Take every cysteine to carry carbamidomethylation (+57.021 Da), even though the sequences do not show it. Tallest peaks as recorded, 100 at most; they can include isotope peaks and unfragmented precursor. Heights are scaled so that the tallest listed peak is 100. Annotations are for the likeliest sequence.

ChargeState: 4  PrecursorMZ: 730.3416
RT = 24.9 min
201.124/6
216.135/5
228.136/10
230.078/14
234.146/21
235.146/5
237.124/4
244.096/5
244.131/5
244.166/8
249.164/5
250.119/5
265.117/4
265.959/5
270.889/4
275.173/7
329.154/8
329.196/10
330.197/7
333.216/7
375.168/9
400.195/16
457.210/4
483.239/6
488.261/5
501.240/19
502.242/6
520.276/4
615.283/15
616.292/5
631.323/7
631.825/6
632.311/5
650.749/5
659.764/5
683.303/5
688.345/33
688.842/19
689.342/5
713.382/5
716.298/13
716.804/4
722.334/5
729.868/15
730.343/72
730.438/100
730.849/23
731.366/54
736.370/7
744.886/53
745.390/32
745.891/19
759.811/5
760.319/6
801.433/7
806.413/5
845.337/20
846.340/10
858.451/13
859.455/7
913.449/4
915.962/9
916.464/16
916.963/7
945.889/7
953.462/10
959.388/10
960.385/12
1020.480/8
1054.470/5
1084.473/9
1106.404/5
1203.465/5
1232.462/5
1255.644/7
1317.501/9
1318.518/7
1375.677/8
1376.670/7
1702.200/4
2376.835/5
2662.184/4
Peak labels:
- y2, 234.146
- y3, 333.216
- y11++, 631.323
- y12, 1375.677
- y12++, 688.345
- y13++, 744.886
- y14++, 801.433
- y15++, 858.451
- y16++, 915.962
- b3, 329.154
- b4, 400.195
- b5, 501.240
- b6, 615.283
- b8, 845.337
- b9, 959.388
- b11, 1203.465
- b12, 1317.501
- y2-H2O, 216.135
- y6-NH3++, 329.196
- y13-NH3++, 736.370
- b5-H2O, 483.239
- b12-NH3++, 650.749
- p++++, 730.343
- internal-NI, 228.136
- internal-ND, 230.078
- b5 iso1, 502.242
- y11++ iso1, 631.825
- y12++ iso1, 688.842
- y12++ iso2, 689.342
- y13++ iso1, 745.390
- y13++ iso2, 745.891
- b8 iso1, 846.340
- y16++ iso1, 916.464
- y16++ iso2, 916.963
- y12 iso1, 1376.670
Sequence: RGDATNDDNEDNIINSNDDRLEVVSK
Reliability: 0.99
Elemental formula: C115H188N38O51
Calculated monoisotopic mass: 2917.3286 Da
Precursor error: +3.0 ppm
Bonds covered: 14 of 25
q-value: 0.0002
Observed mass: 2917.337 Da

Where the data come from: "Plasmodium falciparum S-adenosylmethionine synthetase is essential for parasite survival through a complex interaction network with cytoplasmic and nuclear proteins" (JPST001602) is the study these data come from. Recorded for this sample: organism: Plasmodium falciparum; strain: NF54; extract: streptavidin pull-down of biotinylated proteins; method: nanoLC-MS/MS Orbitrap Exploris 480 DDA positive mode. Digestion enzyme: trypsin. These are HCD spectra.